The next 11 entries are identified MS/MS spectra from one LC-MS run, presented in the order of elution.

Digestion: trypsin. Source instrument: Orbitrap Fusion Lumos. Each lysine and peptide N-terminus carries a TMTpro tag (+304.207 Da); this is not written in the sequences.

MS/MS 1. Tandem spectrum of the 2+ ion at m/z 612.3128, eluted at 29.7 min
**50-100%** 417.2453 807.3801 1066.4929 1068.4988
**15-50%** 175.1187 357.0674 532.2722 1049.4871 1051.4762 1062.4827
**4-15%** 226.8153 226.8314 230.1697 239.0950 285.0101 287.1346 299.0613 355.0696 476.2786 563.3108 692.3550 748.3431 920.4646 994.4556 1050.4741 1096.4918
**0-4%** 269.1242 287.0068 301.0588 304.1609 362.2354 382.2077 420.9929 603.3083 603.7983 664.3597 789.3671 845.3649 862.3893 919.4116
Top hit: GNSEDLER
Match probability: 99%
Elemental formula: C43[13C]7H83N13[15N]2O20 | Share of listed intensity explained: 41%
Fragment matches: {"175.1187": "y1 +R", "304.1609": "y2 +E", "417.2453": "y3 +L", "532.2722": "y4 +D", "748.3431": "y6 +SE", "862.3893": "y7 +N", "362.2354": "b1 +G", "476.2786": "b2 +N", "563.3108": "b3 +S", "692.3550": "b4 +E", "807.3801": "b5 +D", "920.4646": "b6 +L", "287.1346": "y2-NH3", "845.3649": "y7-NH3", "789.3671": "b5-H2O", "664.3597": "a4", "603.3083": "prec-H2O++", "603.7983": "prec-NH3++"}

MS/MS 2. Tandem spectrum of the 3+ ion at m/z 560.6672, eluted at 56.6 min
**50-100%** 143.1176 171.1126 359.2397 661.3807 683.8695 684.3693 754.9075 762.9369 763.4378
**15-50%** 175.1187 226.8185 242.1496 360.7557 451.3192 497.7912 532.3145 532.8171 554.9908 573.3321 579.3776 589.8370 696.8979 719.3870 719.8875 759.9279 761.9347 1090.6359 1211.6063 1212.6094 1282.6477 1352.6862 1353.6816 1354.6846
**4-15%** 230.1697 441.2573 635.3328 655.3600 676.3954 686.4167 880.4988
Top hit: ERPIGHLVDALR
Match probability: 99%
Elemental formula: C68[13C]7H127N21[15N]2O20 | Share of listed intensity explained: 22%
Fragment matches: {"175.1187": "y1 +R", "359.2397": "y3 +AL", "573.3321": "y5 +VD", "686.4167": "y6 +L", "880.4988": "y8 +GH", "1090.6359": "y10 +PI", "497.7912": "b6++", "661.3807": "b9++ +LVD", "696.8979": "b10++ +A", "554.9908": "prec-NH3+++"}

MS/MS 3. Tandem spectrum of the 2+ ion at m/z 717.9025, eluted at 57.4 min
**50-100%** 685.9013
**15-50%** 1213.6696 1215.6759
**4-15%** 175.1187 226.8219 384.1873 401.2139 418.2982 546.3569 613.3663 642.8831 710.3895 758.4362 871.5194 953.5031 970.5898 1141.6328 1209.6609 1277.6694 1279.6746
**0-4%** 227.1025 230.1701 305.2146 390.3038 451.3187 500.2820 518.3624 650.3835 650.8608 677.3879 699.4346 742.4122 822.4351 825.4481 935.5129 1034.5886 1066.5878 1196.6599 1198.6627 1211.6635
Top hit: LQM(ox)ELVPER
Match probability: 99%
Elemental formula: C56[13C]7H108N14[15N]2O19S | Share of listed intensity explained: 59%
Fragment matches: {"175.1187": "y1 +R", "401.2139": "y3 +PE", "500.2820": "y4 +V", "613.3663": "y5 +L", "742.4122": "y6 +E", "418.2982": "b1 +L", "546.3569": "b2 +Q", "822.4351": "b4 +M(ox)E", "935.5129": "b5 +L", "1034.5886": "b6 +V", "384.1873": "y3-NH3", "825.4481": "y7-CH4SO", "953.5031": "y8-CH4SO", "758.4362": "b4-CH4SO", "871.5194": "b5-CH4SO", "970.5898": "b6-CH4SO", "390.3038": "a1", "518.3624": "a2", "685.9013": "prec-CH4SO++", "305.2146": "tag ion"}

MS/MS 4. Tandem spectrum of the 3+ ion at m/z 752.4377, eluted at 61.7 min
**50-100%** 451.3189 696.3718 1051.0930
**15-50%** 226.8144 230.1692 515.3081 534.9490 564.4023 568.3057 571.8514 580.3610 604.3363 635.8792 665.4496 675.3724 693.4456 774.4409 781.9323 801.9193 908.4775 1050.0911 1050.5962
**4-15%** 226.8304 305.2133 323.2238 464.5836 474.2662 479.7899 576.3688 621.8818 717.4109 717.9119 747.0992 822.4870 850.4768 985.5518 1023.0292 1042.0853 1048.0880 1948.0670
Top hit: LRQQQALQYELEK
Match probability: 99%
Elemental formula: C88[13C]14H169N23[15N]4O29 | Share of listed intensity explained: 37%
Fragment matches: {"451.3189": "y1 +K", "580.3610": "y2 +E", "693.4456": "y3 +L", "822.4870": "y4 +E", "985.5518": "y5 +Y", "479.7899": "b5++", "515.3081": "b6++ +A", "571.8514": "b7++ +L", "635.8792": "b8++ +Q", "717.4109": "b9++ +Y", "781.9323": "b10++ +E", "305.2133": "tag ion", "717.9119": "b9++ M+1"}

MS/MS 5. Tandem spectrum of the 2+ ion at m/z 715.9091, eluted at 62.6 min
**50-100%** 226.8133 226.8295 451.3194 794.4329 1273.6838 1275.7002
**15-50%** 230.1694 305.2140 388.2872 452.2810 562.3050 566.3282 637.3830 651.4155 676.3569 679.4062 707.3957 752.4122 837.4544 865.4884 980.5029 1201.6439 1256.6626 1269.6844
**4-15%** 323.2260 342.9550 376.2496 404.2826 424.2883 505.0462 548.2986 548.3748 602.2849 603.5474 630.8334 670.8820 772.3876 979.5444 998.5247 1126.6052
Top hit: FNIDADK
Match probability: 99%
Elemental formula: C52[13C]14H105N11[15N]4O19 | Share of listed intensity explained: 39%
Fragment matches: {"451.3194": "y1 +K", "637.3830": "y3 +AD", "752.4122": "y4 +D", "979.5444": "y6 +NI", "452.2810": "b1 +F", "566.3282": "b2 +N", "679.4062": "b3 +I", "794.4329": "b4 +D", "865.4884": "b5 +A", "980.5029": "b6 +D", "424.2883": "a1", "651.4155": "a3", "707.3957": "prec-NH3++", "305.2140": "tag ion"}

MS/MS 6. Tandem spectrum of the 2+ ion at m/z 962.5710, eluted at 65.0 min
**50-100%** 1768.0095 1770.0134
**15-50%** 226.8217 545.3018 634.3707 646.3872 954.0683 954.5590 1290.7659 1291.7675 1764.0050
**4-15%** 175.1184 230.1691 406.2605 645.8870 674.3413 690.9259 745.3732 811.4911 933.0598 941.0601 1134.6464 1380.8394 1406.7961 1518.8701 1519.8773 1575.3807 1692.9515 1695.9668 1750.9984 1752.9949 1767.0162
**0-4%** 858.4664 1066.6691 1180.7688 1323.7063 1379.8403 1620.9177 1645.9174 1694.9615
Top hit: TIDKLAELQER
Match probability: 99%
Elemental formula: C72[13C]14H148N18[15N]4O26 | Share of listed intensity explained: 25%
Fragment matches: {"175.1184": "y1 +R", "545.3018": "y4 +LQE", "674.3413": "y5 +E", "745.3732": "y6 +A", "858.4664": "y7 +L", "1290.7659": "y8 +K", "645.8870": "y8++", "1518.8701": "y10 +ID", "406.2605": "b1 +T", "634.3707": "b3 +ID", "1066.6691": "b4 +K", "1379.8403": "b7 +LAE", "1291.7675": "y8 M+1", "1519.8773": "y10 M+1"}

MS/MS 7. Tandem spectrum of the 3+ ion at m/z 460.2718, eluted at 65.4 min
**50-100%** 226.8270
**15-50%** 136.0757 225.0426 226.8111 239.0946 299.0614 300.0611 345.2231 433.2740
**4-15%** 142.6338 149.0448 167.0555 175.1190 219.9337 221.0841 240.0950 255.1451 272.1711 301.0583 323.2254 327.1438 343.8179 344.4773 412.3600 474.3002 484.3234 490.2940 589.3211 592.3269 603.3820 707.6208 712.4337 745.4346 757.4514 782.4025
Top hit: QYADIIVPR
Match probability: 99%
Elemental formula: C57[13C]7H104N14[15N]2O17 | Share of listed intensity explained: 19%
Fragment matches: {"175.1190": "y1 +R", "272.1711": "y2 +P", "484.3234": "y4 +IV", "712.4337": "y6 +DI", "433.2740": "b1 +Q", "782.4025": "b4 +YAD", "255.1451": "y2-NH3", "136.0757": "immonium Y"}

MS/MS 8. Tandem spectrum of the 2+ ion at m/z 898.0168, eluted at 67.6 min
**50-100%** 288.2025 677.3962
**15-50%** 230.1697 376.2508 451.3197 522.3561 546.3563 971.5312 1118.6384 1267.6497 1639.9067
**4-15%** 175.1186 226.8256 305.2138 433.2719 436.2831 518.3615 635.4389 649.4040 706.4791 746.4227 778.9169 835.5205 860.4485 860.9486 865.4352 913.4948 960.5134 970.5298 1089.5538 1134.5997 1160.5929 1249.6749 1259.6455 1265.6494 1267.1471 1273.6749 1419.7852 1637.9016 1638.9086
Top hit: AGLMPADEAIAK
Match probability: 99%
Elemental formula: C67[13C]14H137N15[15N]4O23S | Share of listed intensity explained: 47%
Fragment matches: {"451.3197": "y1 +K", "522.3561": "y2 +A", "635.4389": "y3 +I", "706.4791": "y4 +A", "835.5205": "y5 +E", "1118.6384": "y8 +PAD", "1249.6749": "y9 +M", "1419.7852": "y11 +GL", "376.2508": "b1 +A", "433.2719": "b2 +G", "546.3563": "b3 +L", "677.3962": "b4 +M", "960.5134": "b7 +PAD", "1089.5538": "b8 +E", "1160.5929": "b9 +A", "1273.6749": "b10 +I", "518.3615": "a3", "649.4040": "a4", "305.2138": "tag ion"}

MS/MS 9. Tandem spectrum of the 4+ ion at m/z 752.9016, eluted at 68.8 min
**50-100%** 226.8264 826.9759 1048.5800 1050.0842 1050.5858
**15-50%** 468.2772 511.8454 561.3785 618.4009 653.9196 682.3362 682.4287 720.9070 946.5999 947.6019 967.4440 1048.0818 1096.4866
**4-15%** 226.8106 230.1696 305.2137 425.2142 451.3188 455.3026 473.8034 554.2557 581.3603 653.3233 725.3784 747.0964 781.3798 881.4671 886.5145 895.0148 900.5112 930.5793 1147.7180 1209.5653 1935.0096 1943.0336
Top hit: KATIVNAGSSDFLEGEQVEYSR
Match probability: 99%
Elemental formula: C119[13C]14H212N30[15N]4O44 | Share of listed intensity explained: 52%
Fragment matches: {"425.2142": "y3 +YSR", "554.2557": "y4 +E", "653.3233": "y5 +V", "781.3798": "y6 +Q", "967.4440": "y8 +GE", "1096.4866": "y9 +E", "1209.5653": "y10 +L", "455.3026": "b3++ +KAT", "511.8454": "b4++ +I", "561.3785": "b5++ +V", "618.4009": "b6++ +N", "653.9196": "b7++ +A", "682.4287": "b8++ +G", "826.9759": "b11++ +SSD", "900.5112": "b12++ +F", "1050.0842": "b15++ +LEG", "305.2137": "tag ion", "1050.5858": "b15++ M+1"}

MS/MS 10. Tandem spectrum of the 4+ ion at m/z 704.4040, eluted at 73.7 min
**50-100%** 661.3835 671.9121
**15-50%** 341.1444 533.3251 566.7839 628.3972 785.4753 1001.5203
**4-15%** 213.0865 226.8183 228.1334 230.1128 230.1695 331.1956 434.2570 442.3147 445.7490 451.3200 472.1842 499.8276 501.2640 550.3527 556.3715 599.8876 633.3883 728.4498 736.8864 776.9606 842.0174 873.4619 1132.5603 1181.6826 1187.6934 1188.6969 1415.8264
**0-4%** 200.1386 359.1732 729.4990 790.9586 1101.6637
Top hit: EVQPDQMINISGSLDKK
Match probability: 99%
Elemental formula: C104[13C]21H211N25[15N]6O38S | Share of listed intensity explained: 79%
Fragment matches: {"451.3200": "y1 +K", "442.3147": "y2++ +K", "499.8276": "y3++ +D", "556.3715": "y4++ +L", "599.8876": "y5++ +S", "628.3972": "y6++ +G", "671.9121": "y7++ +S", "728.4498": "y8++ +I", "785.4753": "y9++ +N", "842.0174": "y10++ +I", "434.2570": "b1 +E", "533.3251": "b2 +V", "661.3835": "b3 +Q", "873.4619": "b5 +PD", "1001.5203": "b6 +Q", "1132.5603": "b7 +M", "776.9606": "y9-NH3++", "633.3883": "a3", "200.1386": "VQ-CO internal", "213.0865": "PD internal", "228.1334": "VQ internal", "341.1444": "QPD internal", "359.1732": "MIN internal", "472.1842": "PDQM internal"}

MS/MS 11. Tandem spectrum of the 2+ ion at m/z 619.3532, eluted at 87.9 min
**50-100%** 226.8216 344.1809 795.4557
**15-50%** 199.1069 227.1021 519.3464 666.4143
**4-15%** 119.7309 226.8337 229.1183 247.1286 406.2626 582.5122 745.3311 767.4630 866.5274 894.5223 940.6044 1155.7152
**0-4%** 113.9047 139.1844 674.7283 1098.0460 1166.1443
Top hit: TLFEVPEV
Match probability: 99%
Elemental formula: C52[13C]7H93N9[15N]2O17 | Share of listed intensity explained: 75%
Fragment matches: {"247.1286": "y2 +EV", "344.1809": "y3 +P", "406.2626": "b1 +T", "519.3464": "b2 +L", "666.4143": "b3 +F", "795.4557": "b4 +E", "894.5223": "b5 +V", "229.1183": "y2-H2O", "767.4630": "a4", "866.5274": "a5", "199.1069": "PE-CO internal", "227.1021": "PE internal"}